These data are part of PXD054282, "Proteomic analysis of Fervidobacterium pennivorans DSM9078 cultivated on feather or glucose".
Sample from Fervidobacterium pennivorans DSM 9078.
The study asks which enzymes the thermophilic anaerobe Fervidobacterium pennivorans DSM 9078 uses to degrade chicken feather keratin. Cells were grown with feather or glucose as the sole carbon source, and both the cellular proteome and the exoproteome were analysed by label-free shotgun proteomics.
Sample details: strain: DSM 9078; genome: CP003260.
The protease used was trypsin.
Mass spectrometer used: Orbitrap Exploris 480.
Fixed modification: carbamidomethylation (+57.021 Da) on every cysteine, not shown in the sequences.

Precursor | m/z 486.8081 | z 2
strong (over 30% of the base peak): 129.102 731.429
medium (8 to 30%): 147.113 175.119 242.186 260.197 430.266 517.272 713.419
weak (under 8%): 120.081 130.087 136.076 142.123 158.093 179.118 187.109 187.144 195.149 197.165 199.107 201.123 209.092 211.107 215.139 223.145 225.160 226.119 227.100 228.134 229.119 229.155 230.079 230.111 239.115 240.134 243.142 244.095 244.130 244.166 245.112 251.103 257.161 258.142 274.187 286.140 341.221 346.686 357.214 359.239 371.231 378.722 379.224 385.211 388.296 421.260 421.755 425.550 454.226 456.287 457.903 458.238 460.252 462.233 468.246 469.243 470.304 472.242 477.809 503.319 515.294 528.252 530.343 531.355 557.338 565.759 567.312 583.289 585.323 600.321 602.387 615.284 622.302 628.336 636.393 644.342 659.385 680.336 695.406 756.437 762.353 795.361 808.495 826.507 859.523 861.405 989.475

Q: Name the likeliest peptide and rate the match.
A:
- LKEVDKIK, 99%

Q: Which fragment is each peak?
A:
129.102 → y1-H2O
130.087 → y1-NH3
147.113 → y1
225.160 → b2-NH3
242.186 → b2
260.197 → y2
357.214 → b6^2+
371.231 → b3
388.296 → y3
421.260 → y7-H2O^2+
421.755 → y7-NH3^2+
430.266 → y7^2+
472.242 → internal KEVD
503.319 → y4
567.312 → b5-H2O
585.323 → b5
602.387 → y5
695.406 → b6-H2O
713.419 → b6
731.429 → y6
808.495 → b7-H2O
826.507 → b7
859.523 → y7
Probable co-eluting peptide: NKTQQVFSSHER (3+), giving y1 175.119, y4 528.252, y5 615.284, y6 762.353, y8 989.475